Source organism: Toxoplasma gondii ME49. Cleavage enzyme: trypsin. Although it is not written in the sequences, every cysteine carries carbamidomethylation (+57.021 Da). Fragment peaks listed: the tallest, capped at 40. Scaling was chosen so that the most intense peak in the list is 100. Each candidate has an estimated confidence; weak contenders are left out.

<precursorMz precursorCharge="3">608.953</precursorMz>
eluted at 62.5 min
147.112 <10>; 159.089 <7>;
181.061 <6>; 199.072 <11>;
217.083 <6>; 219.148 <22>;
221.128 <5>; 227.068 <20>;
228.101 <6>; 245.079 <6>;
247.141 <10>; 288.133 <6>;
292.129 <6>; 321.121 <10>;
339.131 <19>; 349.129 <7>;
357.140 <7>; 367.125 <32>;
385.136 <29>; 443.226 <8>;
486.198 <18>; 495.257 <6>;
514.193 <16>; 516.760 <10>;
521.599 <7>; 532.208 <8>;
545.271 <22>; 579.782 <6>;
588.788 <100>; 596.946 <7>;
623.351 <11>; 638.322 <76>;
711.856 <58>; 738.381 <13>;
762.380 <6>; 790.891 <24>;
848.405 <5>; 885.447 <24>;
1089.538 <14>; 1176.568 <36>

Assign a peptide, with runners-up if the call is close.
EDGTFVSGFFDKNSFK - firm

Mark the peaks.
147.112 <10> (y1); 159.089 <7> (?);
181.061 <6> (?); 199.072 <11> (?);
217.083 <6> (a2); 219.148 <22> (?);
221.128 <5> (?); 227.068 <20> (b2-H2O);
228.101 <6> (?); 245.079 <6> (b2);
247.141 <10> (?); 288.133 <6> (?);
292.129 <6> (internal SGF); 321.121 <10> (?);
339.131 <19> (?); 349.129 <7> (?);
357.140 <7> (?); 367.125 <32> (?);
385.136 <29> (b4-H2O); 443.226 <8> (y7 2+);
486.198 <18> (?); 495.257 <6> (y4);
514.193 <16> (?); 516.760 <10> (y8 2+);
521.599 <7> (?); 532.208 <8> (b5-H2O);
545.271 <22> (y9 2+); 579.782 <6> (y10-H2O 2+);
588.788 <100> (y10 2+); 596.946 <7> (?);
623.351 <11> (y5); 638.322 <76> (y11 2+);
711.856 <58> (y12 2+); 738.381 <13> (y6);
762.380 <6> (y13 2+); 790.891 <24> (y14 2+);
848.405 <5> (y15 2+); 885.447 <24> (y7);
1089.538 <14> (y9); 1176.568 <36> (y10)